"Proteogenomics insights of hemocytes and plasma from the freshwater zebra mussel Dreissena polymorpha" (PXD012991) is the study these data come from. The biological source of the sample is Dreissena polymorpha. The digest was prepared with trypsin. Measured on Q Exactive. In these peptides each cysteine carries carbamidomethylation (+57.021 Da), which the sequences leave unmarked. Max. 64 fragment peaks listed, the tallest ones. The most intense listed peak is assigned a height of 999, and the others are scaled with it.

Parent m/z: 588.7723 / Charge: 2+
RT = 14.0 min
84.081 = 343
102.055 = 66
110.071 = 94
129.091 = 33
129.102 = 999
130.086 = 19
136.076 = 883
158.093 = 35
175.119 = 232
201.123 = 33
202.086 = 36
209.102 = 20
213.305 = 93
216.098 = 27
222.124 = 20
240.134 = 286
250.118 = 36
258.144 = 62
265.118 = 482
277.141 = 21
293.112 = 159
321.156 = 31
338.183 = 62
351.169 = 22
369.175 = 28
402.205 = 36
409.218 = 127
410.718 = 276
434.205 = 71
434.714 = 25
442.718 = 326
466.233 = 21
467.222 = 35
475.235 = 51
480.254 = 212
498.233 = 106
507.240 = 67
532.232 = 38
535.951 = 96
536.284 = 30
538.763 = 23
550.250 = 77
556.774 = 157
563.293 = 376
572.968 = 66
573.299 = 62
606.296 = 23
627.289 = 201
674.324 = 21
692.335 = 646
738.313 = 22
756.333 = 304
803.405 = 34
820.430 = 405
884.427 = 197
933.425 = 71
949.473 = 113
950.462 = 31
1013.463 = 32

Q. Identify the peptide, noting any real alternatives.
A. YEKEM(+15.99)AAYR - confident

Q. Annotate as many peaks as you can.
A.
ion	m/z
y1 +R	175.119
y2 +Y	338.183
y3 +A	409.218
y4 +A	480.254
y5 +M(+15.99)	627.289
y6 +E	756.333
y7 +K	884.427
y7^2	442.718
y8 +E	1013.463
y8^2	507.240
b2 +YE	293.112
b4 +KE	550.250
y1-NH3	158.093
y2-NH3	321.156
y5-CH4SO	563.293
y6-CH4SO	692.335
y6-H2O	738.313
y7-CH4SO	820.430
y7-CH4SO^2	410.718
y7-NH3^2	434.205
y8-CH4SO	949.473
y8-H2O^2	498.233
b4-H2O	532.232
a2	265.118
precursor-CH4SO^2	556.774
internal EK-H2O	240.134
internal EK	258.144
Imm-K-NH3	84.081
Imm-E	102.055
Imm-Y	136.076

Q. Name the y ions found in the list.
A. y1, y2, y3, y4, y5, y6, y7 and y8.

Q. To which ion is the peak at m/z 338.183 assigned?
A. m/z 338.183: y2, the last 2 residues (YR), charge 1+.